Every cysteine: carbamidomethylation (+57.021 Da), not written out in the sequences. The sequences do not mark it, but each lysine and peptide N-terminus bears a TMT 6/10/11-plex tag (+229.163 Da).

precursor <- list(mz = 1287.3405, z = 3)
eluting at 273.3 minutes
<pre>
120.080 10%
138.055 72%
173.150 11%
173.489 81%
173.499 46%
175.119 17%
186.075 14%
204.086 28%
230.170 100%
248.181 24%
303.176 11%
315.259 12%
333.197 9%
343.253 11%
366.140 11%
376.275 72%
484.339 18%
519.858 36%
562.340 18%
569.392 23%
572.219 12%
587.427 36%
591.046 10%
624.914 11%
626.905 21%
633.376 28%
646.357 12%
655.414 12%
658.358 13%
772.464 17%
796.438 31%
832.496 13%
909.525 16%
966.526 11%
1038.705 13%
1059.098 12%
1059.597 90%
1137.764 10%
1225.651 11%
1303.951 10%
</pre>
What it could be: {"KPVIAAVN(+0.98)GYALGGGCELAMMCDIIYAGEK": "90%"}
Modified residues: deamidation on N8
Precursor error: -0.1 ppm
Backbone bonds with an ion: 12 of 29
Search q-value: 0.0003
Precursor neutral mass: 3859.000 Da
What each peak is: 376.275 [y1], 562.340 [y3], 633.376 [y4], 796.438 [y5], 909.525 [y6], 587.427 [b1], 484.339 [b5²⁺], 1038.705 [b6], 519.858 [b6²⁺], 1137.764 [b7], 569.392 [b7²⁺], 626.905 [b8²⁺], 655.414 [b9²⁺], 772.464 [b11²⁺], 230.170 [intact tag]

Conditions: The sample material stems from Sus scrofa domesticus. The sample: strain: Large White; material: myocardial tissue. Proteolysis was carried out with trypsin. These are HCD spectra acquired on Orbitrap Fusion.